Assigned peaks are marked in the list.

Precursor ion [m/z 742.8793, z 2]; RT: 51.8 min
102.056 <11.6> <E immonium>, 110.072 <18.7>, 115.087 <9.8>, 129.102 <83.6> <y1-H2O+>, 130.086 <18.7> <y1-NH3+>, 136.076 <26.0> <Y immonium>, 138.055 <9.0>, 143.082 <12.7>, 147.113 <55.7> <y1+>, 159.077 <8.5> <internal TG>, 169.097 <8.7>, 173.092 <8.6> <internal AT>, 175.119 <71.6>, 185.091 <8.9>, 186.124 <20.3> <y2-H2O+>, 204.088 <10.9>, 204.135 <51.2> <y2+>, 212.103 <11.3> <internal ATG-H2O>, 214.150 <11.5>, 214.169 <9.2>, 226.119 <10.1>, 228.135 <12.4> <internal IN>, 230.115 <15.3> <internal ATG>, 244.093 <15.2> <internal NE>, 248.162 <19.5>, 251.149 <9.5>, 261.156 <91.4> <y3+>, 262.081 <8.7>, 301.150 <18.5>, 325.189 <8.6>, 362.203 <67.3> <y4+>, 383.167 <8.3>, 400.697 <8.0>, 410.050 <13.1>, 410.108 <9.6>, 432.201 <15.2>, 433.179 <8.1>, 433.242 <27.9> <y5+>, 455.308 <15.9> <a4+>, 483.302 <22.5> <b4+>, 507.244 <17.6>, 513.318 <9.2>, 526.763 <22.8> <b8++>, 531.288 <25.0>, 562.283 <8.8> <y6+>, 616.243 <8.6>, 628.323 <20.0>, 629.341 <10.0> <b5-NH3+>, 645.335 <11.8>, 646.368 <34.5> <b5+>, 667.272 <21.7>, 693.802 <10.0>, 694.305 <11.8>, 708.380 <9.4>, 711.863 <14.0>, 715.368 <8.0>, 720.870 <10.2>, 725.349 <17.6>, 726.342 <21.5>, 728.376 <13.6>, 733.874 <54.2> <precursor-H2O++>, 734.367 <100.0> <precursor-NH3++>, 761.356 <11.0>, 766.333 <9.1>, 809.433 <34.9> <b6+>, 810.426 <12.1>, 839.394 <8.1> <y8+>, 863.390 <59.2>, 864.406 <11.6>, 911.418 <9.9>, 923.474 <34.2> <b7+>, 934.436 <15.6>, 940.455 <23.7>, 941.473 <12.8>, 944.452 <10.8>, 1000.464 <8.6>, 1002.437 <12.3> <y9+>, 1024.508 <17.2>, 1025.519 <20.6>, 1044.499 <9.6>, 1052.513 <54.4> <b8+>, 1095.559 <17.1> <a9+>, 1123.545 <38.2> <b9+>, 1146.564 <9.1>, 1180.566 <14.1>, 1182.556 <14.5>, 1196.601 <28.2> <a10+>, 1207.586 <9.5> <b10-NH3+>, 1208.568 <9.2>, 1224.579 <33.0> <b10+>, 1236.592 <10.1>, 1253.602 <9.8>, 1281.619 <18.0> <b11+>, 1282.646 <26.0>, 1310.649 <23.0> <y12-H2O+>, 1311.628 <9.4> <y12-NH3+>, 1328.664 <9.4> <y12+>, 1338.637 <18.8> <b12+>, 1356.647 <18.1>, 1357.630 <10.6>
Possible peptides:
  RINVYYNEATGGK (prob. 0.99)
Chemical formula: C65H101N19O21 | Calculated monoisotopic mass: 1483.7419 Da | Precursor error: +1.4 ppm | Bond coverage: 10 of 12 | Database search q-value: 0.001 | Measured neutral mass: 1483.744 Da | Cleavage: one end was not made by the enzyme | Order not shown by the fragments: I2-V4

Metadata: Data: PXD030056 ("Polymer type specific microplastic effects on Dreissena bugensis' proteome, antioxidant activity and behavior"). Organism(s): Dreissena rostriformis bugensis. The sample: material: digestive gland. Digestion of the proteins employed trypsin. Instrument for these spectra: Q Exactive HF-X.